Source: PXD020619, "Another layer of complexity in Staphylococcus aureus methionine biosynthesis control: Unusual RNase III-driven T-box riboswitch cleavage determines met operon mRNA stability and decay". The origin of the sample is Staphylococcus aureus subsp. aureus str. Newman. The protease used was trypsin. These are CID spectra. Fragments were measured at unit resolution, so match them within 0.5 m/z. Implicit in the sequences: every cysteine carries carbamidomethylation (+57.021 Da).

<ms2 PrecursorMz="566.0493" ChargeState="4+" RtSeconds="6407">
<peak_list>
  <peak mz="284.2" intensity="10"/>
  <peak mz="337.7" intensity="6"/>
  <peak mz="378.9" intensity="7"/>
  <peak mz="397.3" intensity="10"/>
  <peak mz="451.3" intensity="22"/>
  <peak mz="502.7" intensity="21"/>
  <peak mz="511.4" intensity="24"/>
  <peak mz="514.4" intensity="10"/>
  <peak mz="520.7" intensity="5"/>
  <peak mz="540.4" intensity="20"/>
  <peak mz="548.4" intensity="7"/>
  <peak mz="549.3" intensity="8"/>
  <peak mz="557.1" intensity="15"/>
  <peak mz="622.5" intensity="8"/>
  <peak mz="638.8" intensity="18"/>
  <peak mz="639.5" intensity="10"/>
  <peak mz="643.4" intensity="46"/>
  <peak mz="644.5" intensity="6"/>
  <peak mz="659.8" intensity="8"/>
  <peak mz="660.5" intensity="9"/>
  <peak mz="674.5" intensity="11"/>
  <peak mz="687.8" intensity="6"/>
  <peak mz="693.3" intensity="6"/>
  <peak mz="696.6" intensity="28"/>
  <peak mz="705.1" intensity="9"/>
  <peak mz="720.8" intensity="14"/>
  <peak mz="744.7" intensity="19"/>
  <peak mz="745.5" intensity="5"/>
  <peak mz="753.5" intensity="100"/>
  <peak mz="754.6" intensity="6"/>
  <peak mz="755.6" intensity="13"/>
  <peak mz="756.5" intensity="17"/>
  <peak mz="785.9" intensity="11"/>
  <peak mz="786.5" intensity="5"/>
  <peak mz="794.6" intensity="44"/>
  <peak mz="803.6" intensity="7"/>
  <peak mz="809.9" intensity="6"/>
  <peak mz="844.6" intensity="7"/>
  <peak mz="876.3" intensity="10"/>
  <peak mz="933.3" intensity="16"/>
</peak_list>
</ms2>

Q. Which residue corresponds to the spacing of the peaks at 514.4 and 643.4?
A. A residue mass of 129.0, that of glutamate (E), matches the observed gap of 129.0.

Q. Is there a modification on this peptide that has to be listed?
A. Affirmative: a heavy SILAC label on R1, a heavy SILAC label on K10 and a heavy SILAC label on R18.

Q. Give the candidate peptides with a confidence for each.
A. R[Label:13C(6)15N(4)]LAYEINDFK[Label:13C(6)15N(2)]DGFYNIVR[Label:13C(6)15N(4)]
Match probability: 0.99
Runners-up: -

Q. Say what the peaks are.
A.
y2 +VR[Label:13C(6)15N(4)]	284.2
y3 +I	397.3
y4 +N	511.4
y5 +Y	674.5
y5²⁺	337.7
y10²⁺	638.8
y11²⁺ +D	696.6
y12²⁺ +N	753.5
y13²⁺ +I	809.9
y13³⁺	540.4
b4	514.4
b5 +E	643.4
b6 +I	756.5
b6²⁺	378.9
b12²⁺	720.8
b13²⁺ +F	794.6
b14²⁺ +Y	876.3
b15²⁺ +N	933.3
y6-H2O	803.6
b5 13C	644.5

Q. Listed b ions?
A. b4, b5, b6, b12, b13, b14 and b15.

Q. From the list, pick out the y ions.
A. y2, y3, y4, y5, y10, y11, y12 and y13.